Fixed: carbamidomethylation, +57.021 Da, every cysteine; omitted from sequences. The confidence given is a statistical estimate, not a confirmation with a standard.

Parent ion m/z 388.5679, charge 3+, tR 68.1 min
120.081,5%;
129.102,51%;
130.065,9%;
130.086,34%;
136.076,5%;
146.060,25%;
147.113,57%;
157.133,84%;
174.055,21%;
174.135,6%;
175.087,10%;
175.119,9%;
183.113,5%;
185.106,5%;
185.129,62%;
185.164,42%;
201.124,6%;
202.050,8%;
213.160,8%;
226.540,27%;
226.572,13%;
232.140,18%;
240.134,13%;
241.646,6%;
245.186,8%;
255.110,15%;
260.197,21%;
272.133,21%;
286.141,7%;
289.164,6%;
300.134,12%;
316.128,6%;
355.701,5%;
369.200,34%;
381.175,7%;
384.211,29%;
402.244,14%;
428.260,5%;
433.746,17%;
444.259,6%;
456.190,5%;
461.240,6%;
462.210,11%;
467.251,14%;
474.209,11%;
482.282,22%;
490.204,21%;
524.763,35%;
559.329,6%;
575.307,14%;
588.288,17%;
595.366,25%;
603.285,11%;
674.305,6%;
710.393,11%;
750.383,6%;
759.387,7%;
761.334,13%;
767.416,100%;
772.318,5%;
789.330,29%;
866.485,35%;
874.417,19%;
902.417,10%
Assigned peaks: y1 175.119; y2 232.140; y3 369.200; y3^2+ 185.106; y4 482.282; y4^2+ 241.646; y5 595.366; y6 710.393; y6^2+ 355.701; y7 767.416; y7^2+ 384.211; y8 866.485; y8^2+ 433.746; b2 185.129; y7-17 750.383; a2 157.133; internal GDL 286.141
Putative peptide: IALVGDLLHGR
Est. probability: 0.99
Next best: nothing close
Modifications: none
Elemental formula: C52H90N16O14
Calculated monoisotopic mass: 1162.6822 Da
Precursor mass error: -0.3 ppm
Explained intensity: 40%
Species: Fervidobacterium changbaicum
Residues whose order the peaks leave open: I1-A2

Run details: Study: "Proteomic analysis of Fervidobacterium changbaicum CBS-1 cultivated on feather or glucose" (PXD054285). The biological material was derived from Fervidobacterium changbaicum. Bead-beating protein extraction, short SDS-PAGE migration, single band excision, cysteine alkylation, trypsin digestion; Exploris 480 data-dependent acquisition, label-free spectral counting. Sample conditions: strain: CBS-1; genome: CP026721. Proteolysis: trypsin. Note that the instrument was Orbitrap Exploris 480.